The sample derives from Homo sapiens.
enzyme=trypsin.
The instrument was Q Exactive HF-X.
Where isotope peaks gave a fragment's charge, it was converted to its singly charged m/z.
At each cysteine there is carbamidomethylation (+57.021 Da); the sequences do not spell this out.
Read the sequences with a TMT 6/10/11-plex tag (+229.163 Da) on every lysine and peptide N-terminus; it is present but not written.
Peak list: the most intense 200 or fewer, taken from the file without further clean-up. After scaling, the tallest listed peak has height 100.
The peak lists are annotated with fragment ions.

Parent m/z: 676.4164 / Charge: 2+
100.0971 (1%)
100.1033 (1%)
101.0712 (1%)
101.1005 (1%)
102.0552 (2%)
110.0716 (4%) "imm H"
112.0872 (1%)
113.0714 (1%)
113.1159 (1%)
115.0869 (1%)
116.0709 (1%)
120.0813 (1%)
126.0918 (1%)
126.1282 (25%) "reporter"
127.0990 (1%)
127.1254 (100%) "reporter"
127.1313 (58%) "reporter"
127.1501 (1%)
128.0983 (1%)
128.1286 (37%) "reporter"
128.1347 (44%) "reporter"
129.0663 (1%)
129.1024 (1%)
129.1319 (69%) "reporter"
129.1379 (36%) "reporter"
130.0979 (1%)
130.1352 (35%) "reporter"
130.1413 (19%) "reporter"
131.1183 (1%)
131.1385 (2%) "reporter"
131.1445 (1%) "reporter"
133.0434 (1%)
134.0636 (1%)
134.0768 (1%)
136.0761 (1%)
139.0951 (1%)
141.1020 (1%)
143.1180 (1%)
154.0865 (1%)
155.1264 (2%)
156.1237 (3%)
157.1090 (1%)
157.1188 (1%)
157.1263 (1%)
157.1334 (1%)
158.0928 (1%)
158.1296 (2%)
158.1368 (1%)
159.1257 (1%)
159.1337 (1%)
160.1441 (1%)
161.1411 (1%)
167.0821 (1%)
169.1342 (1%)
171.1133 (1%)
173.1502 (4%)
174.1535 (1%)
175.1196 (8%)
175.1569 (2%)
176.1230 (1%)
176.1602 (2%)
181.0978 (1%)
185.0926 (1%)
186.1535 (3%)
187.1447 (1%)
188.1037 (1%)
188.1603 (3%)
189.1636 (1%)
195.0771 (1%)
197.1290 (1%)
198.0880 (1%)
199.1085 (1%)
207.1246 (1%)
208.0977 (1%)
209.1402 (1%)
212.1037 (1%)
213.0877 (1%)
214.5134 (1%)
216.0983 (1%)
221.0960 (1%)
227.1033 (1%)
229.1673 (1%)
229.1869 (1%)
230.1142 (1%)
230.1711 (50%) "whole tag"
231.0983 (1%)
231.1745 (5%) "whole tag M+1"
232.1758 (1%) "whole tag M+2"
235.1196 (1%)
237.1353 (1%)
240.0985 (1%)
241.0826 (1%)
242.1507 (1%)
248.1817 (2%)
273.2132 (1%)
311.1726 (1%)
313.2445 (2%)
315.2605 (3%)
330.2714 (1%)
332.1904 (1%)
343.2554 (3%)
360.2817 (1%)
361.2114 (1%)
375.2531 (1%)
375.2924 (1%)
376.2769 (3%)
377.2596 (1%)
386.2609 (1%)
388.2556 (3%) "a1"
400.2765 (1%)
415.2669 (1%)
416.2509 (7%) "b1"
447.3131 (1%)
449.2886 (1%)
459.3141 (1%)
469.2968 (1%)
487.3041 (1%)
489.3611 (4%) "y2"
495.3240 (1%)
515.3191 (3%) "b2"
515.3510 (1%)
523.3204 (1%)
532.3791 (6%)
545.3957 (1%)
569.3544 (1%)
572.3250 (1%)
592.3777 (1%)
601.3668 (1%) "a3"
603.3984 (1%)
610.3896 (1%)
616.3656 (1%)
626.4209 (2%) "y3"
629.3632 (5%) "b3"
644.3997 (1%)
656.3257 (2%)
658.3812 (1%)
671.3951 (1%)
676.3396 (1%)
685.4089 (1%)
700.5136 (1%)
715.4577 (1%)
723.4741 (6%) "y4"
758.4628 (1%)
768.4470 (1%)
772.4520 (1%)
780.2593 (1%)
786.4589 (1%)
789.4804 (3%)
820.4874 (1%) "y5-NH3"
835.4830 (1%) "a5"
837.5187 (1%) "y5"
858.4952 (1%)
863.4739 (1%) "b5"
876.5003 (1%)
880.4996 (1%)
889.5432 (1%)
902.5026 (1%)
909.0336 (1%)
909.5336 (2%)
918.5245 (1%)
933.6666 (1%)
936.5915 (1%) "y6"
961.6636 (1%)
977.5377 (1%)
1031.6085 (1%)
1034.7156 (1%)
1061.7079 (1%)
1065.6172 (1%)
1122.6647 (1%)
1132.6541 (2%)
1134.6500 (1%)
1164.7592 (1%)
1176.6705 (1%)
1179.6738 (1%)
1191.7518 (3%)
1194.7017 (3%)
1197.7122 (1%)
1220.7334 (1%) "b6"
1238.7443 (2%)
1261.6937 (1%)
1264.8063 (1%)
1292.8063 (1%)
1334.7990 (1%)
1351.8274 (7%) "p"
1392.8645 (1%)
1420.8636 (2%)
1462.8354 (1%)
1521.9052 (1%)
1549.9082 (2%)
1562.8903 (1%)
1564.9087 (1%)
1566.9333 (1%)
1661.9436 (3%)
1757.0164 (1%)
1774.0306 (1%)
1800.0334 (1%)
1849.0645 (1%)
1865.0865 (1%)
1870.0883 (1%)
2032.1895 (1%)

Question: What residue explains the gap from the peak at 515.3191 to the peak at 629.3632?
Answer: Observed 114.0441, residue mass 114.0429, matched to asparagine (N).

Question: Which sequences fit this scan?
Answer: WVNPHKL (prob. 99%)

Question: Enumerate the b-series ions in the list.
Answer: b1, b2, b3, b5 and b6.